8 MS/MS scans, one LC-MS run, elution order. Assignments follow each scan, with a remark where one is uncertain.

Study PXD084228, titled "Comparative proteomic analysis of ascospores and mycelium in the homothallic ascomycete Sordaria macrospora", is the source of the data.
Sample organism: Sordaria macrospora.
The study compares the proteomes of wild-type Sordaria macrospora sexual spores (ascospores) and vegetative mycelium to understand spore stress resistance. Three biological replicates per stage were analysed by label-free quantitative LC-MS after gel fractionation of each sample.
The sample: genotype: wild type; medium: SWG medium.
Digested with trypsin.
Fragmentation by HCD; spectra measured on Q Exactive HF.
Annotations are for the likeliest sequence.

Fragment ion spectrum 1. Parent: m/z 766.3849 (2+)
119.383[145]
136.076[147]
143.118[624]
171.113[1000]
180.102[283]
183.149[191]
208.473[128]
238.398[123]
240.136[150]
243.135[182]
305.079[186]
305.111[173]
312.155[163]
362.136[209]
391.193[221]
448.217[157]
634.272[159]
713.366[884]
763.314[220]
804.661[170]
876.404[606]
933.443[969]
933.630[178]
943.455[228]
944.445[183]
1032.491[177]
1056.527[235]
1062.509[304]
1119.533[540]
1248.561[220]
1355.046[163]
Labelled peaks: 391.193: y3, 634.272: y5, 763.314: y6, 876.404: y7, 933.443: y8, 1032.491: y9, 1119.533: y10, 1248.561: y11, 171.113: b2, 143.118: a2, 243.135: LE internal
Sequences that fit: {"AVLESVGIEAD(cam)SER": 0.45, "AVLESVGIEADSE(cam)R": 0.25, "other": 0.30}
The doubt is over which residue is modified.

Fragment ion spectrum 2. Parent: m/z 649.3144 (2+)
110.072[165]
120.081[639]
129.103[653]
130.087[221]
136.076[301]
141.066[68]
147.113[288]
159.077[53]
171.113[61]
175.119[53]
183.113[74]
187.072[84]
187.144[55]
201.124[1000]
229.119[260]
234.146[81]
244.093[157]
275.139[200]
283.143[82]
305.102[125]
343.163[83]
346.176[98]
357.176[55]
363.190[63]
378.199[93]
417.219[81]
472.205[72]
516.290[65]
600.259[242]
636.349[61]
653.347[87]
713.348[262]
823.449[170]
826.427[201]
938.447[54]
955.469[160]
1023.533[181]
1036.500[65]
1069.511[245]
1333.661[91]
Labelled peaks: 147.113: y1, 234.146: y2, 378.199: y4, 600.259: y6, 713.348: y7, 357.176: y7 2+, 826.427: y8, 955.469: y9, 1069.511: y10, 229.119: b2, 343.163: b3, 472.205: b4, 129.103: y1-H2O, 130.087: y1-NH3, 938.447: y9-NH3, 201.124: a2, 244.093: NE internal
Sequences that fit: {"DLNELIAEGSSK and a sodium ion in place of a proton (+21.982 Da), position not fixed by the fragments": 0.90}

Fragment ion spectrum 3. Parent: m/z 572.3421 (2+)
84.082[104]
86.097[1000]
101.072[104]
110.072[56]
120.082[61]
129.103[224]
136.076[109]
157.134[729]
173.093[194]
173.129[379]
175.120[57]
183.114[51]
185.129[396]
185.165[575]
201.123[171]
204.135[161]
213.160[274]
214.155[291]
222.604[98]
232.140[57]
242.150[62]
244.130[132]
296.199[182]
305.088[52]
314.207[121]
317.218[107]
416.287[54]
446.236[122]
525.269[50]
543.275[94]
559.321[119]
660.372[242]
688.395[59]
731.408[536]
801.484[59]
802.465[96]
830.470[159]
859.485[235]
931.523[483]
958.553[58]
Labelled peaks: 175.120: y1, 446.236: y3, 559.321: y4, 660.372: y5, 731.408: y6, 830.470: y7, 931.523: y8, 213.160: b2, 314.207: b3, 296.199: b3-H2O, 185.165: a2, 173.093: AT internal, 173.129: VT-CO internal, 183.114: VT-H2O internal, 201.123: VT internal, 86.097: imm L/I
Sequences that fit: {"LVTVATLVD(cam)R": 0.70, "other": 0.30}

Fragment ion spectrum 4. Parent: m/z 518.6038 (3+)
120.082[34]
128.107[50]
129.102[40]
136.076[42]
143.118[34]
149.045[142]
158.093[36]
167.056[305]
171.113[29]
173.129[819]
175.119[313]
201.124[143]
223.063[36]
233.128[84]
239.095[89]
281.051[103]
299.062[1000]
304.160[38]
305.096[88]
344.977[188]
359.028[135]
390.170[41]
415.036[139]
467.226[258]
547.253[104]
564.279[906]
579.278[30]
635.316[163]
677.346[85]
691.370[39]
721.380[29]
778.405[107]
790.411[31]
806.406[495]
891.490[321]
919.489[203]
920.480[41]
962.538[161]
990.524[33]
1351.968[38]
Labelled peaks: 175.119: y1, 304.160: y2, 467.226: y3, 564.279: y4, 635.316: y5, 677.346: y12 2+, 201.124: b2, 579.278: b5, 806.406: b8, 919.489: b9, 990.524: b10, 158.093: y1-NH3, 547.253: y4-NH3, 173.129: a2, 778.405: a8, 891.490: a9, 143.118: VA-CO internal, 171.113: VA internal, 390.170: PYE internal, 136.076: imm Y
Sequences that fit: {"SIVQEVAGLAPYER with a sodium ion in place of a proton (+21.982 Da); the site is not settled": 0.90}

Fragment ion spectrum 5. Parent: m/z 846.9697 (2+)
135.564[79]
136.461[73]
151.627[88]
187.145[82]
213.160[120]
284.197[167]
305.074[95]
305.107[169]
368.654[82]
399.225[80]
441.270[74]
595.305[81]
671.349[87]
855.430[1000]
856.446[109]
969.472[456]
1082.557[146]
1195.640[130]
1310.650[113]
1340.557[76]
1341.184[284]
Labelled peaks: 671.349: y6, 855.430: y8, 969.472: y9, 1082.557: y10, 1195.640: y11, 213.160: b2, 284.197: b3, 399.225: LAVD internal, 441.270: VDLL internal
Sequences that fit: {"VLAVDLLNPSPAAE(cam)AR": 0.65, "other": 0.35}

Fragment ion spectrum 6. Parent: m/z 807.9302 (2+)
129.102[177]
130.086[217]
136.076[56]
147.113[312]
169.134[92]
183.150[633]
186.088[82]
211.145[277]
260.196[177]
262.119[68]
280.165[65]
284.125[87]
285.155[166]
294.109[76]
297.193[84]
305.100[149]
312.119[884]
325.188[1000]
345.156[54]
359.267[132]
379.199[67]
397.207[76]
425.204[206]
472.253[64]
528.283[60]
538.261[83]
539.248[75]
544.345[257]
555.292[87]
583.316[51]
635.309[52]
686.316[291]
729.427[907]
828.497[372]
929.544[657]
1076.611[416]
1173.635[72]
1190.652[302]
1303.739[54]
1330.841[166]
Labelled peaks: 147.113: y1, 260.196: y2, 359.267: y3, 544.345: y5, 729.427: y7, 828.497: y8, 929.544: y9, 1076.611: y10, 1190.652: y11, 1303.739: y12, 312.119: b3, 425.204: b4, 539.248: b5, 686.316: b6, 129.102: y1-H2O, 130.086: y1-NH3, 1173.635: y11-NH3, 294.109: b3-H2O, 284.125: a3, 397.207: a4, 183.150: PL-CO internal, 186.088: GQ internal, 211.145: PL internal, 262.119: NF internal, 285.155: VGQ internal, 325.188: PLN internal, 472.253: PLNF internal
Sequences that fit: {"(fo)-GEPLNFTVGQGQVIK": 0.90}

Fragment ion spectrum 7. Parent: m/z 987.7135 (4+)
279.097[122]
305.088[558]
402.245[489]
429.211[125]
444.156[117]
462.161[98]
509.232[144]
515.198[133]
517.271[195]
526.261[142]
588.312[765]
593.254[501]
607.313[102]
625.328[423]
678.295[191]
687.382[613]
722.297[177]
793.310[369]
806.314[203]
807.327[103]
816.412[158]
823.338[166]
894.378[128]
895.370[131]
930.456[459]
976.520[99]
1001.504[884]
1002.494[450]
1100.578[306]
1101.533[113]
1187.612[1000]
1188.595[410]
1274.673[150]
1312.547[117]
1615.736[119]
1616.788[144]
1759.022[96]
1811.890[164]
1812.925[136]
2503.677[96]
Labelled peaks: 402.245: y3, 517.271: y4, 588.312: y5, 687.382: y6, 816.412: y7, 930.456: y8, 1001.504: y9, 1100.578: y10, 1187.612: y11, 1616.788: y16, 1812.925: y18, 279.097: b2, 593.254: b5, 722.297: b6, 823.338: b7, 462.161: b4-H2O, 806.314: b7-NH3, 678.295: PASC(cam)YV internal
Sequences that fit: {"DYSNLETPASC(cam)YVDFC(cam)LVPVGTGN(deam)VSVANEVADVQR via the M+1 peak": 0.80, "DYSNLETPASC(cam)YVDFC(cam)LVPVGTGNVSVANEVADVQR via the M+2 peak": 0.05}
The extra dalton could be deamidation or an isotope peak.

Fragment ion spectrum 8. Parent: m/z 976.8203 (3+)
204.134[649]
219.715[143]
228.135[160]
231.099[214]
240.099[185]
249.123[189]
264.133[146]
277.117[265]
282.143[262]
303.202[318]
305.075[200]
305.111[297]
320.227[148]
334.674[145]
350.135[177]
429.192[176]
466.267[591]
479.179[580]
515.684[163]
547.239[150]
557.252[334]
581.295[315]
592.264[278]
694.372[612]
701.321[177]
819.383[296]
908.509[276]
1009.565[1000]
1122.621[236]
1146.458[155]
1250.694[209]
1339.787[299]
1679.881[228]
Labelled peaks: 204.134: y2, 303.202: y3, 466.267: y4, 581.295: y5, 694.372: y6, 908.509: y8, 1009.565: y9, 1122.621: y10, 1250.694: y11, 350.135: b3, 479.179: b4, 592.264: b5, 819.383: b7, 282.143: y5-H2O 2+, 228.135: LN internal, 231.099: TE internal, 249.123: FE-CO internal, 277.117: FE internal
Sequences that fit: {"SDFELNITEEAPTTEQLTTILDYVGK via the M+1 peak": 0.95}